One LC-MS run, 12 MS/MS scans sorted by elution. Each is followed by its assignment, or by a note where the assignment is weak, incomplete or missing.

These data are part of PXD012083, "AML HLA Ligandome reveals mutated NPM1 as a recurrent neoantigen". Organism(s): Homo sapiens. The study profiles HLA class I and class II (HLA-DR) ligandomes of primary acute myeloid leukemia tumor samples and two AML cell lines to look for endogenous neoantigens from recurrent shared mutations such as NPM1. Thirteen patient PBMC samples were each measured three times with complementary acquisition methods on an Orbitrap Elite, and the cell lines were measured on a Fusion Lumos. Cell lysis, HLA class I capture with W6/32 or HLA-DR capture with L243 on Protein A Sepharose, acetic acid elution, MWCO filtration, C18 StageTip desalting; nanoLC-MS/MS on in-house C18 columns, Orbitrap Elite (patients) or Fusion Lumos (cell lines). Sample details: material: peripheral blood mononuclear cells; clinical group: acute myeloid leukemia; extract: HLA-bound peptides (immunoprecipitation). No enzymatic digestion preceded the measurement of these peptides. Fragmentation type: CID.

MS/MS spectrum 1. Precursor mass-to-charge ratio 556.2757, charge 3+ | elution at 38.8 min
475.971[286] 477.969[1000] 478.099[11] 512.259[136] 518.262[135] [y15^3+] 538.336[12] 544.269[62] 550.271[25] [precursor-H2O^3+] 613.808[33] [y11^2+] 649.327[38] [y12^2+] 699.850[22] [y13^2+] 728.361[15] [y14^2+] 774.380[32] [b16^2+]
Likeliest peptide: GGPGTASRPSSSRSYVT - highly likely, 90%
PTMs: none | Formula: C68H111N23O26 | Monoisotopic mass: 1665.8071 Da | Backbone bonds with an ion: 6 of 16 | From protein: Vimentin (VIM, P08670)

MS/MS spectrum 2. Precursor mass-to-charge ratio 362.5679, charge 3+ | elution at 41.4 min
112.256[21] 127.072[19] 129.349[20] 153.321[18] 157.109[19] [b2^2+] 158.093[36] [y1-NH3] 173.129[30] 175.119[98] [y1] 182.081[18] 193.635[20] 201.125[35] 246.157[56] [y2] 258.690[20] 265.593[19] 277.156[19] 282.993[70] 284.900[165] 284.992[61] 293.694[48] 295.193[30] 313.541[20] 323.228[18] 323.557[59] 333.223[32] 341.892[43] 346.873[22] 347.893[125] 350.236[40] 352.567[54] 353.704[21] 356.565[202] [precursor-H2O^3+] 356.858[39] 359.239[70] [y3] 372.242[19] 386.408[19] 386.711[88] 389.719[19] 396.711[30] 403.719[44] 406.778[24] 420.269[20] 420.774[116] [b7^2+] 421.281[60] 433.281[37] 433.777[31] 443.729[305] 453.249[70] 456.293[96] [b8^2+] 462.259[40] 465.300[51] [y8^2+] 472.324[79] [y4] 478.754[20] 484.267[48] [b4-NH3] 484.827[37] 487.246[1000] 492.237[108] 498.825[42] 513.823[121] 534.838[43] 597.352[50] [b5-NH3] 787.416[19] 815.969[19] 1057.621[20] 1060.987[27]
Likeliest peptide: RRTSLILAR - more likely than not, 75%; alternatively RIRVTTIAR - less likely, 20%

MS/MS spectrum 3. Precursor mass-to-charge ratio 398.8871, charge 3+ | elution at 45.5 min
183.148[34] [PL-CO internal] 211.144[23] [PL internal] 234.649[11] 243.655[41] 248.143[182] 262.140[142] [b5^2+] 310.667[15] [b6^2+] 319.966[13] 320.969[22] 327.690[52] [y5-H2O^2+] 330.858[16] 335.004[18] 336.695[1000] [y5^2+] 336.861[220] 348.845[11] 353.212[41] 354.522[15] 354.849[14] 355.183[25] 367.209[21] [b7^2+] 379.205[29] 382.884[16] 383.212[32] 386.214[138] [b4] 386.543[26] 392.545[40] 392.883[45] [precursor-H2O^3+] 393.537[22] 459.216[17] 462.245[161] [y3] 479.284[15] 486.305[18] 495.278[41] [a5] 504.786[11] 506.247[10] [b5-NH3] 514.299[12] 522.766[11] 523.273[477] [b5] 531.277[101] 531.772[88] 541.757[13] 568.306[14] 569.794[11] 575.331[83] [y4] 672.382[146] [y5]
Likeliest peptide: RTAGHPLTRW - highly likely, 90%
PTMs: none | Formula: C53H83N19O13 | Monoisotopic mass: 1193.6418 Da | Backbone bonds with an ion: 4 of 9 | From protein: Tyrosine-protein phosphatase non-receptor type 7 (PTPN7, P35236)

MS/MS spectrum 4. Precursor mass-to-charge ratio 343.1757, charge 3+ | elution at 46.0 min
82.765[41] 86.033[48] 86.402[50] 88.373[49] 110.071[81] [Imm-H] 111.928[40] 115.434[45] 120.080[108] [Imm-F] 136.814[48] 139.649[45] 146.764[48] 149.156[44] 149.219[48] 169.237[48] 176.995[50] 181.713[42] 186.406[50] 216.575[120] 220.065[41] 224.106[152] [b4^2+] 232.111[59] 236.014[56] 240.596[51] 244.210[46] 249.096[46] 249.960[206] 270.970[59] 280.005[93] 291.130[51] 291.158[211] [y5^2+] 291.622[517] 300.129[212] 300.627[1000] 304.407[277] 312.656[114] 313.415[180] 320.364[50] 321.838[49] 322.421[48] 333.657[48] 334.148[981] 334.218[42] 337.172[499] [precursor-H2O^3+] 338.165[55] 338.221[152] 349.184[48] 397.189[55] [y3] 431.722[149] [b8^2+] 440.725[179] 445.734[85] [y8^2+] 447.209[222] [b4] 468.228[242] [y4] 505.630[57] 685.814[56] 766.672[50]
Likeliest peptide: HTAHIACKF - almost certain, 99%
PTMs: none | Formula: C46H70N14O11S | Monoisotopic mass: 1026.5069 Da | Backbone bonds with an ion: 5 of 8

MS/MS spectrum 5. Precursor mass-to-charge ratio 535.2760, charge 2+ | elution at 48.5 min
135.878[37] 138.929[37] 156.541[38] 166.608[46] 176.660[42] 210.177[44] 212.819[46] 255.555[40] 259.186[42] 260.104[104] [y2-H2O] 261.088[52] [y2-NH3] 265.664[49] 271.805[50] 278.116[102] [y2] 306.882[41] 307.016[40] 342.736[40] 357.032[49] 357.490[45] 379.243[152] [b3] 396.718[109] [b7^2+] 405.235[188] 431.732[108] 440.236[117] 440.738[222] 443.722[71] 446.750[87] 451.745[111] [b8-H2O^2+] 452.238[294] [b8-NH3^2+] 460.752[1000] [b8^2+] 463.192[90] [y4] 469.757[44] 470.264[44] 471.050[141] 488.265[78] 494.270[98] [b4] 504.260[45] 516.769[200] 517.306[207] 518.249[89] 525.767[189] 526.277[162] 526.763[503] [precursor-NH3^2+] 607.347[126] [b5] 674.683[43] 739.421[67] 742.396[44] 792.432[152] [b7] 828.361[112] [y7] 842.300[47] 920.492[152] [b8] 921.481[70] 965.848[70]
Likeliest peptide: KLHDINAQM - almost certain, 99%
PTMs: none | Formula: C45H76N14O14S | Monoisotopic mass: 1068.5386 Da | Backbone bonds with an ion: 6 of 8 | From protein: AP-2 complex subunit beta (AP2B1, P63010)

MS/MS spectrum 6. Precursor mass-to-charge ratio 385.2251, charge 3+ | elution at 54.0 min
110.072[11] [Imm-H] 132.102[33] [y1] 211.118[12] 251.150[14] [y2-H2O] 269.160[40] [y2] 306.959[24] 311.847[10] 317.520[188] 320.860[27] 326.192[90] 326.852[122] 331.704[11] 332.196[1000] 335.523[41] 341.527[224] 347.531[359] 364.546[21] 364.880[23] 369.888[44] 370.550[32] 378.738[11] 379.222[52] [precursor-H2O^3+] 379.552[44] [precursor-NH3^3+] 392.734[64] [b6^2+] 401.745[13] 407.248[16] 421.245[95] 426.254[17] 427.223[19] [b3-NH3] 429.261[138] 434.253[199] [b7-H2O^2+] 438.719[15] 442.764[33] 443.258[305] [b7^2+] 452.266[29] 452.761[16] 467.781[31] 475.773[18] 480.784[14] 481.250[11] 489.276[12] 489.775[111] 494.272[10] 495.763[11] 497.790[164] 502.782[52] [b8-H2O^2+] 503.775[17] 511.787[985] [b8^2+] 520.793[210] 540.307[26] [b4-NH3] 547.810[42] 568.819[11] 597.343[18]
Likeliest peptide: RRMLVQTHL - almost certain, 99%
PTMs: none | Formula: C49H88N18O12S | Monoisotopic mass: 1152.6550 Da | Backbone bonds with an ion: 3 of 8 | From protein: Septin-1 (SEPTIN1, Q8WYJ6)

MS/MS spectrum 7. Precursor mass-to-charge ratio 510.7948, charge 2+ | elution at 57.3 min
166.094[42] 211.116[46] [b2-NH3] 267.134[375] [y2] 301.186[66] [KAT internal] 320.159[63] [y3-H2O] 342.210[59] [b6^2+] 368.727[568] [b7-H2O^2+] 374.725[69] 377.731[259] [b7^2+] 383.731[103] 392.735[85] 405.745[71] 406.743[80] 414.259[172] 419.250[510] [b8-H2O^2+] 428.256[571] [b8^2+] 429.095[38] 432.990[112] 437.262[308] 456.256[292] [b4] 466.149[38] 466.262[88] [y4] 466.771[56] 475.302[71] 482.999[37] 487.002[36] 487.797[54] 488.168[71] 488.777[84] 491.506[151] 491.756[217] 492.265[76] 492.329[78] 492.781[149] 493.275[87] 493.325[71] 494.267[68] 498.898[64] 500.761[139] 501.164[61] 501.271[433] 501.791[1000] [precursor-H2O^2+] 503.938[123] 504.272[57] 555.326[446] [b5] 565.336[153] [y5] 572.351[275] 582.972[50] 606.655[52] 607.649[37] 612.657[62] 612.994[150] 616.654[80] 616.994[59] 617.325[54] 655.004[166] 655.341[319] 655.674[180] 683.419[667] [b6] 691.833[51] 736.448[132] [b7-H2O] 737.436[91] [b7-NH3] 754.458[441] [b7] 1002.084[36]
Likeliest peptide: ARVEVKATF - almost certain, 99%
PTMs: none | Formula: C46H77N13O13 | Monoisotopic mass: 1019.5764 Da | Backbone bonds with an ion: 5 of 8 | From protein: Putative ATP-dependent DNA helicase DDX12 (DDX12P, Q92771)

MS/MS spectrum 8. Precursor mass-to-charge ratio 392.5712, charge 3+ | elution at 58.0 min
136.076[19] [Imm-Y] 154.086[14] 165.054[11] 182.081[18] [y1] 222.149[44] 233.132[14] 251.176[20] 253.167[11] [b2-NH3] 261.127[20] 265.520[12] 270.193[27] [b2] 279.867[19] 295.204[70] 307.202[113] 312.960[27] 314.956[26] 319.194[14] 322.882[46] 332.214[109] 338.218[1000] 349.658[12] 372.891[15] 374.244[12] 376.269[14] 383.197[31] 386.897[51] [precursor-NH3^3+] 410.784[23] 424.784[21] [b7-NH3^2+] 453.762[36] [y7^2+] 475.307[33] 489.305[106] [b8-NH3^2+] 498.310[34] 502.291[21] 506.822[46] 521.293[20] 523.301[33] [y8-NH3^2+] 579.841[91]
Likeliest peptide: IRLRVRAEY - highly likely, 90%
PTMs: none | Formula: C52H90N18O13 | Monoisotopic mass: 1174.6935 Da | Backbone bonds with an ion: 2 of 8

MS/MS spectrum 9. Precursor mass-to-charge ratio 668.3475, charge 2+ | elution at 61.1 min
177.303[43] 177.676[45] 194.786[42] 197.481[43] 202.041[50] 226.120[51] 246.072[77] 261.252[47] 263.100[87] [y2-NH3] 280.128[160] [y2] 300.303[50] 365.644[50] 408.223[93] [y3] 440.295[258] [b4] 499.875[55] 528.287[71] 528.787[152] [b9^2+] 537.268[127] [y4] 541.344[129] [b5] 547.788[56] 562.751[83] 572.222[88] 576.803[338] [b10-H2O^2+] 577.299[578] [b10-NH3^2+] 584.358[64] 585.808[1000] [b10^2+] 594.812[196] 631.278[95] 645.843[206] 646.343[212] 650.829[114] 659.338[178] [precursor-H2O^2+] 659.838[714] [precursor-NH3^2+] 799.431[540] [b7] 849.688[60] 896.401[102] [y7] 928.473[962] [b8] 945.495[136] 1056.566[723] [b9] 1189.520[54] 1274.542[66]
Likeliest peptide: ARVITEEEKNF - almost certain, 99%
PTMs: none | Formula: C58H94N16O20 | Monoisotopic mass: 1334.6830 Da | Backbone bonds with an ion: 6 of 10 | From protein: Large ribosomal subunit protein eL13 (RPL13, P26373)

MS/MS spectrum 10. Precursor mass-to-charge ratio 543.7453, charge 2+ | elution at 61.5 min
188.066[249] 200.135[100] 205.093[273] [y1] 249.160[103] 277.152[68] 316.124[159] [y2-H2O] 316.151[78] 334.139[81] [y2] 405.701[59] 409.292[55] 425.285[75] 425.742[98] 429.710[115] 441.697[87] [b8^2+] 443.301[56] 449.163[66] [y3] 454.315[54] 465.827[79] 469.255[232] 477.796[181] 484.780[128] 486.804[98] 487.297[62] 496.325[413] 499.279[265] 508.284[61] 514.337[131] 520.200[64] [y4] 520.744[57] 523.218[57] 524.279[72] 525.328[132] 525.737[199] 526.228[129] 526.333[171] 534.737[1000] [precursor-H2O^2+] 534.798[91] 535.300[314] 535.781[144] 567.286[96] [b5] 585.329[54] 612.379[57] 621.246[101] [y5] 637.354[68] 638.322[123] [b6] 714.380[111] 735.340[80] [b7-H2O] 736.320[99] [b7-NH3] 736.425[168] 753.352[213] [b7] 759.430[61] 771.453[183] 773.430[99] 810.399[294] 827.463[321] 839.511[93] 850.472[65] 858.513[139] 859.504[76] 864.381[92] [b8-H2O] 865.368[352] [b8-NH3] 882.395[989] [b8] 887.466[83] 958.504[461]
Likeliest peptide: QTHVTADEW - almost certain, 99%
PTMs: none | Formula: C47H67N13O17 | Monoisotopic mass: 1085.4778 Da | Backbone bonds with an ion: 5 of 8 | From protein: T-cell surface protein tactile (CD96, P40200)

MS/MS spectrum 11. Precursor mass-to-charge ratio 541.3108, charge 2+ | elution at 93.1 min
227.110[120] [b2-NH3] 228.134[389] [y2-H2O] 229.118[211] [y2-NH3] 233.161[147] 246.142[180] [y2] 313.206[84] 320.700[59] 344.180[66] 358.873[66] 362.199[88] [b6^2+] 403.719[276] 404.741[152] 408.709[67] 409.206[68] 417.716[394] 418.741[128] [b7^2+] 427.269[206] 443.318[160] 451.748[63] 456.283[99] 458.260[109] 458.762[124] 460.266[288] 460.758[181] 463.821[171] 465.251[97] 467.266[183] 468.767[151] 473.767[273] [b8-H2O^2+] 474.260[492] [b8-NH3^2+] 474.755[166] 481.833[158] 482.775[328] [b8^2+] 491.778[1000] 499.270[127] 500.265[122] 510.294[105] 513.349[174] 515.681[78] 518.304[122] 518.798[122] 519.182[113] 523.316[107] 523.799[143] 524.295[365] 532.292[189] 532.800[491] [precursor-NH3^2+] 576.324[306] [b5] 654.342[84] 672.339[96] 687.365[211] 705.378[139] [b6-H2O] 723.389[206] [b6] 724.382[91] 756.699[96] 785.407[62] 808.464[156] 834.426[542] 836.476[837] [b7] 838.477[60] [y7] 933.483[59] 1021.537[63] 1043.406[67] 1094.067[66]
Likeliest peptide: SRFGKFIQV - almost certain, 99%
PTMs: none | Formula: C51H80N14O12 | Monoisotopic mass: 1080.6080 Da | Backbone bonds with an ion: 5 of 8

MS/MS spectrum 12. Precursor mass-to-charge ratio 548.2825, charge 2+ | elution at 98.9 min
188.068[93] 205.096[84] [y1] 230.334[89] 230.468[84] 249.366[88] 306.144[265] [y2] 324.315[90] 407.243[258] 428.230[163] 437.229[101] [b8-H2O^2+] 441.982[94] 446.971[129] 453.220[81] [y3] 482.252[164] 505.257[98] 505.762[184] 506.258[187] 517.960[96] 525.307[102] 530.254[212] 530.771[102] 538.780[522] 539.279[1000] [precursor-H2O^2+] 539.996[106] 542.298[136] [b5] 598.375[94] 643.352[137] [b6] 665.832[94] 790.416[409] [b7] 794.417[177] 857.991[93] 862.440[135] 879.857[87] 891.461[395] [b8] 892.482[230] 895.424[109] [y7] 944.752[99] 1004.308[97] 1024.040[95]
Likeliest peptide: TVRNATFTW - almost certain, 99%
PTMs: none | Formula: C50H74N14O14 | Monoisotopic mass: 1094.5509 Da | Backbone bonds with an ion: 5 of 8 | From protein: Multidrug resistance-associated protein 1 (ABCC1, P33527)